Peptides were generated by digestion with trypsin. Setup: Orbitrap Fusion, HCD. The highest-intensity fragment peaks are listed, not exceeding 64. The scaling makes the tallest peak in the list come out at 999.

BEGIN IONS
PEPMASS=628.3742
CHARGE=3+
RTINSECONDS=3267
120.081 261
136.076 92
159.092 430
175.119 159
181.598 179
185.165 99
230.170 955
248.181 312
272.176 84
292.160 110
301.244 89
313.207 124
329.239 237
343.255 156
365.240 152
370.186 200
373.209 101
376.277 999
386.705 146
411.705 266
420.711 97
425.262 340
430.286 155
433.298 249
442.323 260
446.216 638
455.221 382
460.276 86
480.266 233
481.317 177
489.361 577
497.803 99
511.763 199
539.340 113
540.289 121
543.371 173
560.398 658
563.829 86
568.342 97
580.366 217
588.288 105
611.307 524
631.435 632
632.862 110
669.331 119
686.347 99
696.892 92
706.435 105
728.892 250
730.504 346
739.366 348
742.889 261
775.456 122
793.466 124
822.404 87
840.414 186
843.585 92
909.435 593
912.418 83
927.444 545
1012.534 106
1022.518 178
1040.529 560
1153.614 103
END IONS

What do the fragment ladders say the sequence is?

Neutral precursor mass: 1882.101 Da, from m/z 628.3742 at charge 3+.

y ions: C-terminus first, starting mass water plus a proton (19.018):
y1 376.277: +357.259 = K(+229.16)
y2 489.361: +113.084 = L/I
y3 560.398: +71.037 = A
y4 631.435: +71.037 = A
y5 730.504: +99.069 = V
y6 843.585: +113.081 = L/I
The last y ion falls 1039.52 short of MH+, which corresponds to a gap that this step does not resolve

Beginning at a proton (1.007), read the b ions from the N-terminus:
b2 480.266: +479.259 = a gap that fits S + Y, after taking off the terminal +229.16 (order open)
b3 611.307: +131.041 = M
b4 739.366: +128.059 = Q
b5 840.414: +101.048 = T
b6 927.444: +87.030 = S
b7 1040.529: +113.085 = L/I
b8 1153.614: +113.085 = L/I

The steps fix [479.259 Da]MQTSLLVAALK[TMT6plex], where a mass stands for residues that they leave open. Each L may be isoleucine.

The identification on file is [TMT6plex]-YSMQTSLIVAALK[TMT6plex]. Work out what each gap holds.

[TMT6plex]-YS weighs 479.258, for the gap of 479.259.
The whole peptide comes to 1882.100 Da, against 1882.101 measured.

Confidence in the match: 99%
Identified fragments: y1 (376.28) | y2 (489.36) | y3 (560.40) | y4 (631.44) | y5 (730.50) | y6 (843.59) | b2 (480.27) | b3 (611.31) | b4 (739.37) | b5 (840.41) | b6 (927.44) | b7 (1040.53) | b8 (1153.61) | y3-NH3 (543.37) | b5-H2O (822.40) | b6-H2O (909.44) | b7-H2O (1022.52) | a1 (365.24) | a7 (1012.53) | imm(Y) (136.08) | whole tag (230.17)